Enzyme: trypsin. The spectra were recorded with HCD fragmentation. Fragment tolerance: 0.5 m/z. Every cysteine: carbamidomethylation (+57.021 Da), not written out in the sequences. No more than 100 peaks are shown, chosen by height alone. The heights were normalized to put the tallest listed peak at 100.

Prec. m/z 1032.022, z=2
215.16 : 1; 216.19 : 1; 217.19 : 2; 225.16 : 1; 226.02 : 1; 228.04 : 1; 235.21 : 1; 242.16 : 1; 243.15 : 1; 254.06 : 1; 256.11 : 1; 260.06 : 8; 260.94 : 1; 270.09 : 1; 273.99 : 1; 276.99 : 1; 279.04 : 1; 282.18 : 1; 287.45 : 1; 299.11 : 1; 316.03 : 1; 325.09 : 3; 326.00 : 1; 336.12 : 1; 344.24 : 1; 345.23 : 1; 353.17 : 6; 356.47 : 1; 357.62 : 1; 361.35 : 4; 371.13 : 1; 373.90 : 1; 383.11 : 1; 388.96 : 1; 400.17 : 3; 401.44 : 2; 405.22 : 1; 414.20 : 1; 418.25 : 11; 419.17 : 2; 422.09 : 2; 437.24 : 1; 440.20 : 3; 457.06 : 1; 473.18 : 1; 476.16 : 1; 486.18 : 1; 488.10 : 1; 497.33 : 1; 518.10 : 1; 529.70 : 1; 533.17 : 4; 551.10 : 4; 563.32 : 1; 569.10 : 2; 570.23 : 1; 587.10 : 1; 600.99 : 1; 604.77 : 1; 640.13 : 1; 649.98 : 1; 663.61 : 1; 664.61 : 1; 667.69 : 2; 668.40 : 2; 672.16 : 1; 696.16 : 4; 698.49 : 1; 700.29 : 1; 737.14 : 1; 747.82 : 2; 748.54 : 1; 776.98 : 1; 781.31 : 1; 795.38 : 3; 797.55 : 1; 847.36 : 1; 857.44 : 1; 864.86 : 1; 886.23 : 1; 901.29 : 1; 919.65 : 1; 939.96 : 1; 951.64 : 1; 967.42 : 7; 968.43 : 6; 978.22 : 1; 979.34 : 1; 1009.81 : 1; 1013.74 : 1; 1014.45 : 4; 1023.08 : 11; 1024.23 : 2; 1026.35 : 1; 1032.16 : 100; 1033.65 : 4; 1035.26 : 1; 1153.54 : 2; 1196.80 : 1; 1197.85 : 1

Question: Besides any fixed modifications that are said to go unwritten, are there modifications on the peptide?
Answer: Reportable modification: yes; cyclisation to pyroglutamate on the N-terminus.

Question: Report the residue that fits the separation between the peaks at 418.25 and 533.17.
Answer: The residue matching the gap of 114.92 is aspartate (D), residue mass 115.03.

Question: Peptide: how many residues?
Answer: Number of residues: 19.

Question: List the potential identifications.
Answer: (-17.03)-QLGASEVISREDVYDGTLK
Est. probability: 99%
Alternatives: none close

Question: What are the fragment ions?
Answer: y4 at 418.25, precursor-H2O²⁺ at 1023.08, y2 at 260.06, b4 at 353.17, y6 at 696.16, b6-H2O at 551.10, y3 at 361.35, y5 at 533.17, y4-H2O at 400.17, b5 at 440.20, a4 at 325.09, y7 at 795.38, b6 at 569.10, y4+i at 419.17, b5-H2O at 422.09, b7 at 668.40, y13²⁺ at 747.82, b11 at 1153.54, a3 at 254.06, b3 at 282.18, y12²⁺ at 698.49, b8 at 781.31, b6+i at 570.23, y2-H2O at 242.16, y3-NH3 at 344.24, b4-NH3 at 336.12, b2 at 225.16

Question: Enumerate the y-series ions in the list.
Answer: y2, y3, y4, y5, y6, y7, y12 and y13.